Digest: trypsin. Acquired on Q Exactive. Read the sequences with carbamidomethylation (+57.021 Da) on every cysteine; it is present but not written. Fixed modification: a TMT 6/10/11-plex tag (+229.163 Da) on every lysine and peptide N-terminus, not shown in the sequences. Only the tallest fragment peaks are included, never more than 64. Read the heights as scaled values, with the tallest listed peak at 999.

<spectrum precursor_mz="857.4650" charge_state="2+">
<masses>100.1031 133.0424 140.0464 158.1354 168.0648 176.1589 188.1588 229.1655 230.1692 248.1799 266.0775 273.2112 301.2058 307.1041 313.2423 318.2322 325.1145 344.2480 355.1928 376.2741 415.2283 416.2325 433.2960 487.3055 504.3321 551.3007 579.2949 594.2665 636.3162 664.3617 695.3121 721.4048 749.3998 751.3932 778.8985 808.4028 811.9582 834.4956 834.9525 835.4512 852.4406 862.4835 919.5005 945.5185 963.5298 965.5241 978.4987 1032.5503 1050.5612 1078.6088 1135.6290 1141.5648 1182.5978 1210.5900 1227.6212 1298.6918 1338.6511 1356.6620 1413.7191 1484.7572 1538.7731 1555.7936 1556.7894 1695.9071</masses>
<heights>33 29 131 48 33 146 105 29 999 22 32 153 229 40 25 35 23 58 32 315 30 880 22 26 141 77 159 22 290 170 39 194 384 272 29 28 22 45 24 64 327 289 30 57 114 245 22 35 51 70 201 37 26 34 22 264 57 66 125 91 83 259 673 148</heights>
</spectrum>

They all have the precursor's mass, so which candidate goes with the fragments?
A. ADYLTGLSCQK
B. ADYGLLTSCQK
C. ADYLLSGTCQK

B, namely ADYGLLTSCQK. Matching the b and y ions to the spectrum gives 14 for A, 20 for B and 12 for C.

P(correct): 0.99
Fragment annotation:
immonium C(cam) 133.0424
whole tag 230.1692
a1 273.2112
b1 301.2058
y1 376.2741
b2 416.2325
y2-NH3 487.3055
y2 504.3321
a3 551.3007
b3 579.2949
b4 636.3162
y3 664.3617
a5 721.4048
b5 749.3998
y4 751.3932
y5 852.4406
b6 862.4835
b7-H2O 945.5185
b7 963.5298
y6 965.5241
b8-H2O 1032.5503
b8 1050.5612
y7 1078.6088
y8 1135.6290
a9 1182.5978
b9 1210.5900
y9 1298.6918
b10 1338.6511
y10 1413.7191